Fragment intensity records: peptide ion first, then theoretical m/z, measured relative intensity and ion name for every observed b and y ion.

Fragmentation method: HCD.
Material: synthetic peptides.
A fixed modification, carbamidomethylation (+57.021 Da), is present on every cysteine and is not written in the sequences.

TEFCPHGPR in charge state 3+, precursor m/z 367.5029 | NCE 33
165.100 (35%) [y3++], 175.119 (31%) [y1], 231.098 (5%) [b2], 233.630 (36%) [y4++], 272.172 (9%) [y2]
282.156 (28%) [y5++], 329.193 (37%) [y3], 362.171 (10%) [y6++], 435.706 (4%) [y7++], 466.252 (25%) [y4]
563.305 (100%) [y5], 723.336 (13%) [y6]

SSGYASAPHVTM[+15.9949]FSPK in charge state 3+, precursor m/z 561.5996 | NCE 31
147.113 (8%) [y1], 175.071 (51%) [b2], 232.093 (13%) [b3], 244.166 (40%) [y2], 331.198 (16%) [y3]
395.156 (6%) [b4], 466.193 (1%) [b5], 478.266 (2%) [y4], 481.742 (21%) [y8++], 530.268 (100%) [y9++]
565.787 (17%) [y10++], 609.303 (48%) [y11++], 625.301 (4%) [y5], 644.821 (94%) [y12++], 726.349 (45%) [y6]
726.353 (45%) [y13++], 754.864 (61%) [y14++], 798.380 (11%) [y15++], 825.417 (23%) [y7], 962.476 (11%) [y8]
1059.529 (46%) [y9], 1130.566 (5%) [y10], 1217.598 (4%) [y11], 1288.635 (2%) [y12]

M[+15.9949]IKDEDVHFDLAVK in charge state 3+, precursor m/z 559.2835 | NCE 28
147.113 (35%) [y1], 246.181 (9%) [y2], 261.127 (7%) [b2], 317.218 (3%) [y3], 374.663 (1%) [b6++]
389.222 (2%) [b3], 415.232 (45%) [y7++], 430.302 (11%) [y4], 464.766 (100%) [y8++], 492.726 (22%) [b8++]
504.249 (6%) [b4], 522.280 (3%) [y9++], 545.329 (9%) [y5], 566.261 (5%) [b9++], 586.801 (8%) [y10++]
623.774 (32%) [b10++], 633.291 (3%) [b5], 644.314 (17%) [y11++], 680.316 (28%) [b11++], 692.398 (44%) [y6]
708.362 (30%) [y12++], 715.835 (47%) [b12++], 748.318 (52%) [b6], 764.904 (4%) [y13++], 765.369 (9%) [b13++]
829.457 (7%) [y7], 847.387 (14%) [b7], 928.525 (1%) [y8], 984.445 (2%) [b8], 1172.595 (1%) [y10]
1287.622 (1%) [y11]